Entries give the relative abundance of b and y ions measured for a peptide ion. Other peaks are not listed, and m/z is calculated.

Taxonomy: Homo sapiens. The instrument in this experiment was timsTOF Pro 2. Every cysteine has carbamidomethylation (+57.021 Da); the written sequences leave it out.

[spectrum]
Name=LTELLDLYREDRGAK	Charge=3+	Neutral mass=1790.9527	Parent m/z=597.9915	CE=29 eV
mass/charge  Rel. Int.  assignment
457.2657  0.371  b4
497.7569  0.294  y8++
554.2989  0.350  y9++
611.8124  0.390  y10++
668.3544  0.558  y11++
724.8964  0.368  y12++
789.4177  1.000  y13++
839.9416  0.160  y14++

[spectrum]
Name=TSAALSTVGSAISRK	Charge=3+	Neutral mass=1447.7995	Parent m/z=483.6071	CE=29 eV
mass/charge  Rel. Int.  assignment
331.1612  0.595  b4
390.2459  0.734  y3
409.2481  0.583  y8++
459.7720  1.000  y9++
503.2880  0.639  y10++
503.3300  0.506  y4
531.2773  0.816  b6
559.8300  0.671  y11++
574.3671  0.399  y5
595.3486  0.696  y12++
630.8671  0.658  y13++
632.3250  0.443  b7
661.3992  0.392  y6
674.3832  0.854  y14++
718.4206  0.506  y7
817.4890  0.753  y8
918.5367  0.462  y9
1005.5687  0.405  y10
1118.6528  0.367  y11

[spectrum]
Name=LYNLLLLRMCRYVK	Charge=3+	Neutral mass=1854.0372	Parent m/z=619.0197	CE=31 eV
mass/charge  Rel. Int.  assignment
391.1976  0.523  b3
619.8467  0.212  y9++
676.3887  0.519  y10++
732.9307  0.398  y11++
789.9522  1.000  y12++
871.4838  0.856  y13++

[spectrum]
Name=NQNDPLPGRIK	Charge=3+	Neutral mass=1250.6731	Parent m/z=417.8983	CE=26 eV
mass/charge  Rel. Int.  assignment
243.1088  0.203  b2
260.1969  0.117  y2
285.6897  0.148  y5++
357.1517  0.055  b3
390.7581  0.119  y7++
416.2980  0.073  y3
472.1786  0.125  b4
473.3195  0.081  y4
553.2911  0.073  b10++
569.2314  0.118  b5
569.3224  0.029  y10++
570.3722  1.000  y5
682.3155  0.100  b6
683.4563  0.119  y6
780.5090  0.162  y7
1009.5789  0.064  y9

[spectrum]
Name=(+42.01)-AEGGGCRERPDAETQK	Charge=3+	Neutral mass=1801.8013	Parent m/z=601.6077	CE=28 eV
mass/charge  Rel. Int.  assignment
576.2988  1.000  y5
614.2622  0.639  b11++
714.3021  0.709  b13++
764.8259  0.494  b14++
788.3785  0.057  y7
828.8552  0.658  b15++
859.3363  0.646  b8

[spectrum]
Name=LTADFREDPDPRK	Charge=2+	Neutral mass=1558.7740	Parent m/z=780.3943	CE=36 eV
mass/charge  Rel. Int.  assignment
400.2667  1.000  y3
612.3464  0.582  y5
704.3726  0.229  b6
948.4421  0.164  b8
1160.5219  0.381  b10
1274.6124  0.123  y10

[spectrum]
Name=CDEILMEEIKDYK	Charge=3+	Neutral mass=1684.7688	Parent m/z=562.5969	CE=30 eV
mass/charge  Rel. Int.  assignment
276.0649  0.102  b2
310.1761  0.352  y2
405.1075  0.546  b3
425.2031  0.528  y3
462.7373  1.000  y7++
518.1915  0.685  b4
528.2575  0.991  y8++
553.2980  0.639  y4
584.7996  0.926  y9++
631.2756  0.833  b5
666.3821  0.694  y5
762.3161  0.787  b6
763.3763  0.972  y12++
795.4247  0.944  y6
891.3586  0.444  b7
924.4673  0.889  y7
1055.5078  0.583  y8
1261.5803  1.000  b10

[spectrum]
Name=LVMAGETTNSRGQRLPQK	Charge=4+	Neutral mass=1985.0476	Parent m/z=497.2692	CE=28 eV
mass/charge  Rel. Int.  assignment
344.2002  0.657  b3
372.2242  0.786  y3
485.3082  0.886  y4
592.3364  0.493  y10++
601.3014  0.843  b6
642.8602  0.771  y11++
693.3840  0.729  y12++
751.3806  0.664  b14++
757.9053  0.557  y13++
786.4161  0.943  y14++
821.9346  1.000  y15++

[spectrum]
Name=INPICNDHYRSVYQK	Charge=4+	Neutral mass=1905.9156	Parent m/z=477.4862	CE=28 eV
mass/charge  Rel. Int.  assignment
325.1870  0.269  b3
438.2347  0.244  y3
472.2534  0.232  y7++
537.3031  0.220  y4
540.7829  0.204  y8++
598.2964  0.250  y9++
598.3018  0.059  b5
655.3178  0.301  y10++
735.3331  1.000  y11++
735.3513  0.212  b12++
780.4363  0.246  y6
791.8752  0.132  y12++
840.4016  0.187  y13++
943.4996  0.222  y7
1080.5585  0.086  y8

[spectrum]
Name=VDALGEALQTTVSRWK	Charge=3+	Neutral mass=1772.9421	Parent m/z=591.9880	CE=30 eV
mass/charge  Rel. Int.  assignment
215.1026  0.365  b2
286.1397  0.238  b3
439.2481  0.238  y7++
489.2932  0.238  y3
503.2774  0.596  y8++
559.8195  0.358  y9++
576.3253  0.440  y4
595.3380  0.426  y10++
659.8593  0.238  y11++
675.3937  0.259  y5
688.3701  1.000  y12++
744.9121  0.443  y13++
776.4413  0.234  y6
780.4307  0.699  y14++
837.9441  0.536  y15++
877.4890  0.337  y7
1005.5476  0.216  y8
1118.6317  0.188  y9
1189.6688  0.291  y10
1375.7328  0.277  y12